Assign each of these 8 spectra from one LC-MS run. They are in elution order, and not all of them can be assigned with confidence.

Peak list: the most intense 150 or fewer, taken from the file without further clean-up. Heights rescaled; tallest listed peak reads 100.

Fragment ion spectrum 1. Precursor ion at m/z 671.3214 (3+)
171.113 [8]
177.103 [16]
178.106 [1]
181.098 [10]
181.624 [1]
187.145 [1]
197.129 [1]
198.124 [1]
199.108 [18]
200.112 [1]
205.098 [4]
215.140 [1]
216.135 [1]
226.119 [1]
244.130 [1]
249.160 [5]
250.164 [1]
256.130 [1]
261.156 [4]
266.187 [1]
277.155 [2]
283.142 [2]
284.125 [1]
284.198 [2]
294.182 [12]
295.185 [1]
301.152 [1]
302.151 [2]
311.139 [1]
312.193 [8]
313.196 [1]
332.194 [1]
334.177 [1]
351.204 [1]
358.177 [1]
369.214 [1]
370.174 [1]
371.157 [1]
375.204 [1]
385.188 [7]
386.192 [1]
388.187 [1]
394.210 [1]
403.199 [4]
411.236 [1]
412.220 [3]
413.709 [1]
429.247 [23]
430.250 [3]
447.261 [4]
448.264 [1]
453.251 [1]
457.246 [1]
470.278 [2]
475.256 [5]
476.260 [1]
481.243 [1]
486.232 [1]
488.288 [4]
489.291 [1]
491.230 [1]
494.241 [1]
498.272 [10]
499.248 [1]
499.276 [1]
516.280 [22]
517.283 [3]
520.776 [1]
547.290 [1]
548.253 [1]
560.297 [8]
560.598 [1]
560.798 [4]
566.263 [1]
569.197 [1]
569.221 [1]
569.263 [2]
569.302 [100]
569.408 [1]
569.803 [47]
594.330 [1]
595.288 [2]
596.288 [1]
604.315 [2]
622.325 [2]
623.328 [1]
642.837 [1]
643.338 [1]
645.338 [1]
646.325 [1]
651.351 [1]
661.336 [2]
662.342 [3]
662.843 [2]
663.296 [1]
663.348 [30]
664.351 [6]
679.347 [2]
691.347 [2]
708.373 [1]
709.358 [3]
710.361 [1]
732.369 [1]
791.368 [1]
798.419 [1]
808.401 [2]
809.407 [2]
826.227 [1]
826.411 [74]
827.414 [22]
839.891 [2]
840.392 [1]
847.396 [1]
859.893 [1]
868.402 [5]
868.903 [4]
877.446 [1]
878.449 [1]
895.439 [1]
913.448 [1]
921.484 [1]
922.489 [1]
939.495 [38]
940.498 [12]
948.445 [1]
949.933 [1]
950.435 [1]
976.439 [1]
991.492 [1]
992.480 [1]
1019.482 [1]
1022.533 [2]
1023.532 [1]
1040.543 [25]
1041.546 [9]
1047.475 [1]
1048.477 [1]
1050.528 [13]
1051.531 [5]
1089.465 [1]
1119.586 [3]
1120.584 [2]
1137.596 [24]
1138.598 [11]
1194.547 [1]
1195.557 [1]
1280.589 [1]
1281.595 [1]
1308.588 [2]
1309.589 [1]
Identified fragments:
  486.232 y_4
  732.369 y_6
  847.396 y_7
  976.439 y_8
  1047.475 y_9
  1194.547 y_10
  1308.588 y_11
  791.368 y_14++
  839.891 y_15++
  868.402 y_16++
  949.933 y_17++
  277.155 b_2
  334.177 b_3
  1280.589 b_12
  244.130 y_2-H2O
  358.177 y_6-NH3++
  859.893 y_16-NH3++
  948.445 b_9-NH3
  1019.482 b_10-NH3
  249.160 a_2
  250.164 a_2 iso1
  840.392 y_15++ iso1
  868.903 y_16++ iso1
  950.435 y_17++ iso1
  1048.477 y_9 iso1
  1195.557 y_10 iso1
  1281.595 b_12 iso1
  1309.589 y_11 iso1
Proposed sequence: LYGPSSVNFAEDFVHSS(fo)K
Probability: 20%
Lower-ranked matches: LYGPSSVNFAEDFVHS(fo)SK [20%]

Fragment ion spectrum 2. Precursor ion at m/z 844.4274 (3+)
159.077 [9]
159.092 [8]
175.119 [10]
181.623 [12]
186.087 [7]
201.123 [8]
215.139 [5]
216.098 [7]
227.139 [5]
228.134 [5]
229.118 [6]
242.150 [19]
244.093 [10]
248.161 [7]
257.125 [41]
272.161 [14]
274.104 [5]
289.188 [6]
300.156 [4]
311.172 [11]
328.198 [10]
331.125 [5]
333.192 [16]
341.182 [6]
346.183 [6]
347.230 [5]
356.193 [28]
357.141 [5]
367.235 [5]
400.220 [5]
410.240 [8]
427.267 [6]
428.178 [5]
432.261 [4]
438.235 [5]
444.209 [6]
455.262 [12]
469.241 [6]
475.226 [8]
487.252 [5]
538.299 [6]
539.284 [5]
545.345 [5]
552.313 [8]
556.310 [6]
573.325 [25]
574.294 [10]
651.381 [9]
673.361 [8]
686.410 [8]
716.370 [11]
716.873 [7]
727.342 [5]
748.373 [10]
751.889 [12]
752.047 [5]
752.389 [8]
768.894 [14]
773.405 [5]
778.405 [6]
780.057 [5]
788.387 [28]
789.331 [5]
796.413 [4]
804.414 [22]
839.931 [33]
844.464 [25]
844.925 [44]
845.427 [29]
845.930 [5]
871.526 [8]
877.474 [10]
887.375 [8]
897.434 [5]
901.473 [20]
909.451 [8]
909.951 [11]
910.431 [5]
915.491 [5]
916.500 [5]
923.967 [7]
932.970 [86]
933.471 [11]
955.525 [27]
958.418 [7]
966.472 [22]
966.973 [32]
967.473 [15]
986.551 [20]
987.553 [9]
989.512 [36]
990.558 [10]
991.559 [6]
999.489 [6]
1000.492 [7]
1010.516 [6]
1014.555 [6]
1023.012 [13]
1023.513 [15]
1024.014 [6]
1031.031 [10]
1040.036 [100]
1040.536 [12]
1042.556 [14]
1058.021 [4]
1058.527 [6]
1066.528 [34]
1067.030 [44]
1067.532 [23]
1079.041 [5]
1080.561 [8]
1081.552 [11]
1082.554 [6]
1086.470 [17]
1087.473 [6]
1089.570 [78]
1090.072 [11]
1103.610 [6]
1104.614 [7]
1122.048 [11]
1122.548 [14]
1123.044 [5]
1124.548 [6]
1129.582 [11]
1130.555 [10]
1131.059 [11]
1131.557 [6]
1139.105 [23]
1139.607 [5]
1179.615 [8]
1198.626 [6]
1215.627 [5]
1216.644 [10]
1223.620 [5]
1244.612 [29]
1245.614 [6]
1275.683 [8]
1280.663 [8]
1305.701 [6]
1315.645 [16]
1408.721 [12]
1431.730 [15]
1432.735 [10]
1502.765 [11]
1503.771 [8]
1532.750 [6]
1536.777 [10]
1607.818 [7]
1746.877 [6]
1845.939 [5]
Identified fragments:
  248.161 y_2
  347.230 y_3
  573.325 y_5
  686.410 y_6
  871.526 y_8
  986.551 y_9
  1216.644 y_11
  1431.730 y_13
  716.370 y_13++
  1502.765 y_14
  751.889 y_14++
  909.451 y_16++
  966.472 y_17++
  1023.012 y_18++
  1066.528 y_19++
  1130.555 y_20++
  159.077 b_2
  272.161 b_3
  400.220 b_4
  487.252 b_5
  1198.626 y_11-H2O
  1058.021 y_19-NH3++
  1122.048 y_20-NH3++
  469.241 b_5-H2O
  274.104 internal TDG
  444.209 internal SINE
  159.092 imm W
  716.873 y_13++ iso1
  752.389 y_14++ iso1
  909.951 y_16++ iso1
  966.973 y_17++ iso1
  967.473 y_17++ iso2
  987.553 y_9 iso1
  1023.513 y_18++ iso1
  1024.014 y_18++ iso2
  1058.527 y_19-NH3++ iso1
  1067.030 y_19++ iso1
  1067.532 y_19++ iso2
  1122.548 y_20-NH3++ iso1
  1123.044 y_20-NH3++ iso2
  1131.059 y_20++ iso1
  1131.557 y_20++ iso2
  1432.735 y_13 iso1
  1503.771 y_14 iso1
Proposed sequence: SALQSINEWASQT(fo)TDGKLPEVTK
Probability: 45%
Lower-ranked matches: SALQSINEWASQTT(fo)DGKLPEVTK [45%]

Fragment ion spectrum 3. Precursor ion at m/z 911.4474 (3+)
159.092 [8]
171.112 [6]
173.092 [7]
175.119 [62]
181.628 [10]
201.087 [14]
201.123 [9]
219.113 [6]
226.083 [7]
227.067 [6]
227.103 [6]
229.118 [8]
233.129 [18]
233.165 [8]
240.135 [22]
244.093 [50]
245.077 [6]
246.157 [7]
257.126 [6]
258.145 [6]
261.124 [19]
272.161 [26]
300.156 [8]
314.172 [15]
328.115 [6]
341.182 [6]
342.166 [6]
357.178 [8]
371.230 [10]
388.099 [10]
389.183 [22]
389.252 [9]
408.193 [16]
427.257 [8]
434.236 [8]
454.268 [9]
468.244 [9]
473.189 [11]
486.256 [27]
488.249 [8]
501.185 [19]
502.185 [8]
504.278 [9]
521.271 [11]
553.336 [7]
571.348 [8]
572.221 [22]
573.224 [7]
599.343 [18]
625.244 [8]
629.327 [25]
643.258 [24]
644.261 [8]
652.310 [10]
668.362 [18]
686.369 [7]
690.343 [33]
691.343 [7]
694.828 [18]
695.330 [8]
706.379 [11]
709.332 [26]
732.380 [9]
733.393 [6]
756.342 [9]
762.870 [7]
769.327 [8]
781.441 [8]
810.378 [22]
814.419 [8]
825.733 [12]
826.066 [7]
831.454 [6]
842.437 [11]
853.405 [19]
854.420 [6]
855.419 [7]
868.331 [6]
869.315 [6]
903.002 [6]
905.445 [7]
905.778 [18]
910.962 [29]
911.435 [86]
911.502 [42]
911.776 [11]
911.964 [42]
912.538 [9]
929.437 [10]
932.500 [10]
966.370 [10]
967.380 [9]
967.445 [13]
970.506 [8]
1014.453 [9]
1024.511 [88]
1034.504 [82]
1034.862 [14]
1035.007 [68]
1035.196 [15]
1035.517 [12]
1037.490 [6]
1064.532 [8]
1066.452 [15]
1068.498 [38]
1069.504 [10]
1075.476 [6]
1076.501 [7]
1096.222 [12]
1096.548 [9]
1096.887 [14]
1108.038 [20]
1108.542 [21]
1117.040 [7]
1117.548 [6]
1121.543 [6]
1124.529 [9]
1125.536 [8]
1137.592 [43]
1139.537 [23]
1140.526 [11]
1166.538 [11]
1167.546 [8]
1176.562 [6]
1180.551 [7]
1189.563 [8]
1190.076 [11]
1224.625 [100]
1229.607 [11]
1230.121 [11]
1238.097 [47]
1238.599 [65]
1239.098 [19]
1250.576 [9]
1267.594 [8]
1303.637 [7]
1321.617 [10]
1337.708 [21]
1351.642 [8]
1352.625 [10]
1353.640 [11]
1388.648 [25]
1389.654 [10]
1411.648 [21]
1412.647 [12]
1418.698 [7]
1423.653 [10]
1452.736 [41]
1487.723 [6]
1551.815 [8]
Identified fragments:
  175.119 y_1
  629.327 y_5
  842.437 y_7
  929.437 y_15++
  1034.504 y_17++
  1108.038 y_18++
  1189.563 y_19++
  1238.097 y_20++
  825.733 y_20+++
  258.145 b_2
  240.135 b_2-H2O
  905.445 parent-H2O+++
  905.778 parent-NH3+++
  826.066 y_20+++ iso1
  1035.007 y_17++ iso1
  1035.517 y_17++ iso2
  1108.542 y_18++ iso1
  1238.599 y_20++ iso1
  1239.098 y_20++ iso2
Proposed sequence: EKPYFPIPEDYTFIQNVPLEDR with a sodium ion in place of a proton (+21.982 Da); the site is not settled
Probability: 40%

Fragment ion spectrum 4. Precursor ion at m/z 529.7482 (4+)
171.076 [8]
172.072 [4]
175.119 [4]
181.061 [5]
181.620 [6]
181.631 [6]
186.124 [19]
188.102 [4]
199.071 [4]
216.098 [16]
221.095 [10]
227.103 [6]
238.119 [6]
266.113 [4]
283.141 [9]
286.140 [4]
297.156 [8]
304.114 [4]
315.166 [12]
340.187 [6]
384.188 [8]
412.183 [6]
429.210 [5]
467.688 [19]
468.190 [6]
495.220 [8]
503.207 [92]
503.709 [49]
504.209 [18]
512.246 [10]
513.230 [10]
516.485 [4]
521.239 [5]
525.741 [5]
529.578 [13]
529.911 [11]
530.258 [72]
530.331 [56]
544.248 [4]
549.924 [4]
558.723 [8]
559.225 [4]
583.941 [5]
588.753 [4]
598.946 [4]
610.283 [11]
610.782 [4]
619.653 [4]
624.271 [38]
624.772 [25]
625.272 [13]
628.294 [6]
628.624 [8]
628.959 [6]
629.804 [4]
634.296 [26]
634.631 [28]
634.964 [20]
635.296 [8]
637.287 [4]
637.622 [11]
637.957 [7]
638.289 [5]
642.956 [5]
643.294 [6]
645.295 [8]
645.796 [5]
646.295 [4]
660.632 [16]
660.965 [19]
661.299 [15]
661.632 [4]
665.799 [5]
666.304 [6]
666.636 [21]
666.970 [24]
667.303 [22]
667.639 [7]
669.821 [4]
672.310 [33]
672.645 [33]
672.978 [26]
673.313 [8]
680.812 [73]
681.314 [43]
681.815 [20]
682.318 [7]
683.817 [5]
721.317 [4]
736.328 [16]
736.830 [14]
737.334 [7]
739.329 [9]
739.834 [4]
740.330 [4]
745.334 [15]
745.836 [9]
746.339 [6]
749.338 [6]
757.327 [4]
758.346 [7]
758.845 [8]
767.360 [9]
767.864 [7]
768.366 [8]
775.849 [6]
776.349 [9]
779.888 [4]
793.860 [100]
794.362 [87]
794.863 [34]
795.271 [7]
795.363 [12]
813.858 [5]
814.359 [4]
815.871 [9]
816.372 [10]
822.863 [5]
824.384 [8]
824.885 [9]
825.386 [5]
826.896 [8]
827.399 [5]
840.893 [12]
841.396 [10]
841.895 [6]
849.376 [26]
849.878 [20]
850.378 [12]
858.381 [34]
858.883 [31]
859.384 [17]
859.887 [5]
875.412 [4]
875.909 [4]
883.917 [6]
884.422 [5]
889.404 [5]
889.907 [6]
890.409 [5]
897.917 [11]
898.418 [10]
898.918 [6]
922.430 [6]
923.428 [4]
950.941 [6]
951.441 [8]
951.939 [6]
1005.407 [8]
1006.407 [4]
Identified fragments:
  221.095 y_2
  795.271 y_6
  1005.407 y_8
  922.430 y_15++
  950.941 y_16++
  216.098 b_2
  199.071 b_2-NH3
  384.188 b_4-NH3
  512.246 b_5-H2O
  513.230 b_5-NH3
  610.283 b_6-NH3
  739.329 b_7-NH3
  188.102 a_2
  740.330 b_7-NH3 iso1
  951.441 y_16++ iso1
  951.939 y_16++ iso2
  1006.407 y_8 iso1
Proposed sequence: TNGKEPELLEPIPYEFMA with a calcium ion in place of two protons (+37.947 Da); the site is not settled
Probability: 40%

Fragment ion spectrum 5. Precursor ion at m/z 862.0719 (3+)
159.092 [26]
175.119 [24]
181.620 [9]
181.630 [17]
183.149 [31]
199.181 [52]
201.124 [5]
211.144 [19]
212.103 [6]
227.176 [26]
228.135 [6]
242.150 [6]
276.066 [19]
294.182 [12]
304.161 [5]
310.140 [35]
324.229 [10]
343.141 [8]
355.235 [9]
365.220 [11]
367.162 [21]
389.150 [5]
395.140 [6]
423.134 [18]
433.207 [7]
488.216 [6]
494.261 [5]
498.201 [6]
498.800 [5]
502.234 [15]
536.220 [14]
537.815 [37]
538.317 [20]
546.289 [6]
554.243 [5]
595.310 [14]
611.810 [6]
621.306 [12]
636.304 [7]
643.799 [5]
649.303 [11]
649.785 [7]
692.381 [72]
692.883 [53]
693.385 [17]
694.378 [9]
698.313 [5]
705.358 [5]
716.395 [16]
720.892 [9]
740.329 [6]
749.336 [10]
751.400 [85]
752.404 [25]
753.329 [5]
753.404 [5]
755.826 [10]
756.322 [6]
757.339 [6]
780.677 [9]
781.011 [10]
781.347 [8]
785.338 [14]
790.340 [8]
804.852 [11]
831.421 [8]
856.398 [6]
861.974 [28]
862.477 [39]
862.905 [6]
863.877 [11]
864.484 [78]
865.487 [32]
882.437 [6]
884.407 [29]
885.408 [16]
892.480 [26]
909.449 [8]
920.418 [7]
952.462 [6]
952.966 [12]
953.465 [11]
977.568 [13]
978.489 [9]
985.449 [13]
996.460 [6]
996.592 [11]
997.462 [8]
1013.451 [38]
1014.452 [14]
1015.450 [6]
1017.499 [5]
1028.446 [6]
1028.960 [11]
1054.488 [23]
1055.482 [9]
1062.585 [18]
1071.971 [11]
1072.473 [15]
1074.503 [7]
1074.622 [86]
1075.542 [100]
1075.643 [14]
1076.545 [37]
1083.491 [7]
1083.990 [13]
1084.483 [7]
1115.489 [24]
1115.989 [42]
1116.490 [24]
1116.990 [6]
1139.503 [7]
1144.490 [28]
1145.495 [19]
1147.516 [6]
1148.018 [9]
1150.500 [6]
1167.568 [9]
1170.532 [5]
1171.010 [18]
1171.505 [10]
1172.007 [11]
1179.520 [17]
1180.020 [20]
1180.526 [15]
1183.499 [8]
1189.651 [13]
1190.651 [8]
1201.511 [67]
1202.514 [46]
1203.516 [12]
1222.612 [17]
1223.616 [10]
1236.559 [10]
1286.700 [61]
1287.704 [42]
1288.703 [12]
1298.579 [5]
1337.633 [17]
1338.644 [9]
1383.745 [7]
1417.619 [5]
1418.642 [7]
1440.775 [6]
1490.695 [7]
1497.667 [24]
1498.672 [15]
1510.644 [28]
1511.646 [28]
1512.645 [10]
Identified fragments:
  636.304 y_5
  882.437 y_7
  997.462 y_8
  1054.488 y_9
  1167.568 y_10
  863.877 y_15++
  920.418 y_16++
  1028.446 y_18++
  1071.971 y_19++
  1115.489 y_20++
  1179.520 y_21++
  227.176 b_2
  355.235 b_3
  1417.619 b_13
  310.140 y_5-NH3++
  433.207 y_7-NH3++
  996.460 y_18-CH4SO++
  1083.491 y_20-CH4SO++
  1147.516 y_21-CH4SO++
  1171.010 y_21-NH3++
  199.181 a_2
  856.398 parent-NH3+++
  1055.482 y_9 iso1
  1072.473 y_19++ iso1
  1083.990 y_20-CH4SO++ iso1
  1084.483 y_20-CH4SO++ iso2
  1115.989 y_20++ iso1
  1116.490 y_20++ iso2
  1116.990 y_20++ iso3
  1148.018 y_21-CH4SO++ iso1
  1171.505 y_21-NH3++ iso1
  1172.007 y_21-NH3++ iso2
  1180.020 y_21++ iso1
  1180.526 y_21++ iso2
Proposed sequence: ILQSSSEIGYDAMLGDFVNM(ox)VEK with a sodium ion in place of a proton (+21.982 Da) (unlocalised)
Probability: 90%

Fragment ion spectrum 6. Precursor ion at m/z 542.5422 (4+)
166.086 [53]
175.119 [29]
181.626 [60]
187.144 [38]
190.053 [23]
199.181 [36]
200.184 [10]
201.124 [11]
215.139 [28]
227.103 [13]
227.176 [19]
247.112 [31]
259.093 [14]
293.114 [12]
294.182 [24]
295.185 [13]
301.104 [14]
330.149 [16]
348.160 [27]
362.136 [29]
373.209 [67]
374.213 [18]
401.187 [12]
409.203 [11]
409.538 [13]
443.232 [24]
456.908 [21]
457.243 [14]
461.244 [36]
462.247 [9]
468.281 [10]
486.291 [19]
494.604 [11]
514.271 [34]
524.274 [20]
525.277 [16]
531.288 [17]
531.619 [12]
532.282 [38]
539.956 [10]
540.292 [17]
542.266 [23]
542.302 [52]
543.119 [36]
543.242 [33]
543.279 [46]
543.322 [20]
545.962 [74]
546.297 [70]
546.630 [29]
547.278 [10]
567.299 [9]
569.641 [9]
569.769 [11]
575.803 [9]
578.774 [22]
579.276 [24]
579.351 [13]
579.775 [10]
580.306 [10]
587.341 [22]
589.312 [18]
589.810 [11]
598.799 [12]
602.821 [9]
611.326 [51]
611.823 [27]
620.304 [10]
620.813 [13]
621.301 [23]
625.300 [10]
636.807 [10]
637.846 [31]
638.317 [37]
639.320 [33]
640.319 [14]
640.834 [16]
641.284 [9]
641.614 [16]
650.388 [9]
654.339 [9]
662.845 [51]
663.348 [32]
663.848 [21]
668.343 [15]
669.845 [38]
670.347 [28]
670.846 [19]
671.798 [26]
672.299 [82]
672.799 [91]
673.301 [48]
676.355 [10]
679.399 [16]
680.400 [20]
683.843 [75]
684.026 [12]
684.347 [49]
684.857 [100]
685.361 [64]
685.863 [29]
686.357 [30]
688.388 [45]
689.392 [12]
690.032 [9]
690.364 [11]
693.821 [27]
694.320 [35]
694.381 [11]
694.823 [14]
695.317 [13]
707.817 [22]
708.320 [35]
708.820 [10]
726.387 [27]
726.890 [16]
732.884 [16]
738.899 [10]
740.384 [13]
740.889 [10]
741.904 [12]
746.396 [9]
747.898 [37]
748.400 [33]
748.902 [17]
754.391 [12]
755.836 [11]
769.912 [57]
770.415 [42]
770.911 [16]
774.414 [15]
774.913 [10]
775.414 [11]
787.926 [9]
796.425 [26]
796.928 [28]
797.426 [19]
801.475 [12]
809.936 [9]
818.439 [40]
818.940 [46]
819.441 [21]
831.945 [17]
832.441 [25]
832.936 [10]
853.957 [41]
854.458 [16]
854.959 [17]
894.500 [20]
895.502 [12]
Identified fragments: -
Proposed sequence: no reliable match

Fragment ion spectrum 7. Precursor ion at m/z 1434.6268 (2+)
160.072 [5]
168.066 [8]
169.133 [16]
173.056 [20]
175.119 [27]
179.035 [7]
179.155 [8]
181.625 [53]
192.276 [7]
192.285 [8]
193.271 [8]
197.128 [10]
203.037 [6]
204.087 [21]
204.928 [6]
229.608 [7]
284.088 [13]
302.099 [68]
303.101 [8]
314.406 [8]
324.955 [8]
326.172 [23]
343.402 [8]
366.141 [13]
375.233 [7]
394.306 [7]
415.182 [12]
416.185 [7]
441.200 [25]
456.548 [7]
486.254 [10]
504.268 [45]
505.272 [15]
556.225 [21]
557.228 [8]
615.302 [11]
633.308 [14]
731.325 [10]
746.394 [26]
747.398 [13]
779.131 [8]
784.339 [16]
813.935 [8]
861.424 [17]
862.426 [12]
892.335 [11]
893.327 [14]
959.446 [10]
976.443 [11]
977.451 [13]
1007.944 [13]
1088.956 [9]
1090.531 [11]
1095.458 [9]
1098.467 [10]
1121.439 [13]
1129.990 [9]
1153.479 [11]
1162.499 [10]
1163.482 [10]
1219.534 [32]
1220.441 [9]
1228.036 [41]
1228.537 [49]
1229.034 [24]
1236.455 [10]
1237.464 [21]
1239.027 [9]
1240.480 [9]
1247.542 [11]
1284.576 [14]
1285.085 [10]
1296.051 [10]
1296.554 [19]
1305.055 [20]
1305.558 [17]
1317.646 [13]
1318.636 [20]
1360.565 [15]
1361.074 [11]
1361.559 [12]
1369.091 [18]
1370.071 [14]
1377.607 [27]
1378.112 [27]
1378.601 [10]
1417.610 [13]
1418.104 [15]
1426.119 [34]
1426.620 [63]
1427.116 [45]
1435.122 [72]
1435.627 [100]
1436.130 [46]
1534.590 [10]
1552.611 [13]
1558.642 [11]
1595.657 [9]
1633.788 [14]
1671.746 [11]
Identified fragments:
  504.268 y_4
  633.308 y_5
  746.394 y_6
  861.424 y_7
  976.443 y_8
  1317.646 y_11
  173.056 b_2
  302.099 b_3
  415.182 b_4
  893.327 b_8
  1121.439 b_10
  1236.455 b_11
  1369.091 b_24++
  486.254 y_4-H2O
  615.302 y_5-H2O
  284.088 b_3-H2O
  1296.051 b_23-NH3++
  1360.565 b_24-NH3++
  1426.119 parent-NH3++
  303.101 b_3 iso1
  416.185 b_4 iso1
  505.272 y_4 iso1
  747.398 y_6 iso1
  862.426 y_7 iso1
  977.451 y_8 iso1
  1296.554 b_23-NH3++ iso1
  1361.074 b_24-NH3++ iso1
  1426.620 parent-NH3++ iso1
  1427.116 parent-NH3++ iso2
Proposed sequence: DGELPVEDDIDLSDVELDDLEKDEL with a calcium ion in place of two protons (+37.947 Da) (unlocalised)
Probability: 90%

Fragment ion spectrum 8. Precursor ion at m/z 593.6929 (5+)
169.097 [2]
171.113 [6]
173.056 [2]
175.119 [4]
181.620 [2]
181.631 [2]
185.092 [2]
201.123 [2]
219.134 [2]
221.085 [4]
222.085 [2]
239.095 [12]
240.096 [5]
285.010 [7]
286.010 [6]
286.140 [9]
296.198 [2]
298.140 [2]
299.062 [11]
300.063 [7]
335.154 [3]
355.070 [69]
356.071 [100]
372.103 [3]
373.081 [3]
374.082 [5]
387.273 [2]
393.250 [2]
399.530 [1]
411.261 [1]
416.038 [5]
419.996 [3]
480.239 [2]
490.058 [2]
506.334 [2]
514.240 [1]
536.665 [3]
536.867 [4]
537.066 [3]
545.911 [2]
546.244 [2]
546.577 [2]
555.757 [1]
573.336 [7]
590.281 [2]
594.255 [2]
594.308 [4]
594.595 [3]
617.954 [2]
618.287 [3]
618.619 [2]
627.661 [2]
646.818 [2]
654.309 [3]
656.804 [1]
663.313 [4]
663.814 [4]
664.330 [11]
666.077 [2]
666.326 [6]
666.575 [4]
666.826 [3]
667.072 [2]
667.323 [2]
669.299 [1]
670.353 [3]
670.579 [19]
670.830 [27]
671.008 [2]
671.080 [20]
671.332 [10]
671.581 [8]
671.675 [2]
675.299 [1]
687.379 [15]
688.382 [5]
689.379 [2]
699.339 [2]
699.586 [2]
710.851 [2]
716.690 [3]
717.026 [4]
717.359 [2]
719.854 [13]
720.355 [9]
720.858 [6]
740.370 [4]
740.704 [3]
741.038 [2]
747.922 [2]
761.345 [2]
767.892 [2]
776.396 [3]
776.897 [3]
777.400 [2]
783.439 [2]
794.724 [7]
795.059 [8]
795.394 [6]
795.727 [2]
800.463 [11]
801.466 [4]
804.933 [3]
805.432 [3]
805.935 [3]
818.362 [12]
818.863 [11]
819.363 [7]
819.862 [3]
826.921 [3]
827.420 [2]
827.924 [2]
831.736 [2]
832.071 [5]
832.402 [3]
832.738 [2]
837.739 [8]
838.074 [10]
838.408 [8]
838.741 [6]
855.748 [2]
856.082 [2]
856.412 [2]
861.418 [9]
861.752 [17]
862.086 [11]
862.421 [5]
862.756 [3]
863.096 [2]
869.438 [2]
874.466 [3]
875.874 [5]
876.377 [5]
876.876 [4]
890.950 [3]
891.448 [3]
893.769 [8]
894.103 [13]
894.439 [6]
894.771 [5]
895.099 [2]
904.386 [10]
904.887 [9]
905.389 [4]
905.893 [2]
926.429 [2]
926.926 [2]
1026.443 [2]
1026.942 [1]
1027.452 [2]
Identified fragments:
  175.119 y_1
  387.273 y_3
  573.336 y_5
  687.379 y_6
  800.463 y_7
  663.313 y_11++
  719.854 y_12++
  776.396 y_13++
  826.921 y_14++
  890.950 y_15++
  716.690 y_18+++
  740.370 y_19+++
  794.724 y_20+++
  837.739 y_21+++
  861.418 y_22+++
  893.769 y_23+++
  536.665 y_23^5
  171.113 b_2
  286.140 b_3
  656.804 b_12++
  670.353 y_6-NH3
  783.439 y_7-NH3
  654.309 y_11-H2O++
  710.851 y_12-H2O++
  590.281 parent-NH3^5
  298.140 internal PAE
  669.299 internal PAEYAH
  536.867 y_23^5 iso1
  537.066 y_23^5 iso2
  663.814 y_11++ iso1
  688.382 y_6 iso1
  689.379 y_6 iso2
  717.026 y_18+++ iso1
  717.359 y_18+++ iso2
  720.355 y_12++ iso1
  720.858 y_12++ iso2
  740.704 y_19+++ iso1
  741.038 y_19+++ iso2
  776.897 y_13++ iso1
  777.400 y_13++ iso2
  795.059 y_20+++ iso1
  795.394 y_20+++ iso2
  795.727 y_20+++ iso3
  801.466 y_7 iso1
  827.420 y_14++ iso1
  827.924 y_14++ iso2
  838.074 y_21+++ iso1
  838.408 y_21+++ iso2
  838.741 y_21+++ iso3
  861.752 y_22+++ iso1
  862.086 y_22+++ iso2
  862.421 y_22+++ iso3
  891.448 y_15++ iso1
  894.103 y_23+++ iso1
  894.439 y_23+++ iso2
  894.771 y_23+++ iso3
Proposed sequence: LGDPAEYAHMVQTIIENPFLNGEVIR and a calcium ion in place of two protons (+37.947 Da), position not fixed by the fragments
Probability: 90%

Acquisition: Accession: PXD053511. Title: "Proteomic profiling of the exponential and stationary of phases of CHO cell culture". Sampled organism(s): Cricetulus griseus. Experimental condition: strain: CHO-K1GS (non-antibody producing); material: cell pellet; medium: CD FortiCHO with 4 mM L-glutamine; treatment: cycloheximide before harvest; dose: 100 µg/ml for 5 min; time: 96 h (exponential phase). Proteolysis: trypsin. Mass spectrometer: Orbitrap Eclipse. Fragmentation method: HCD.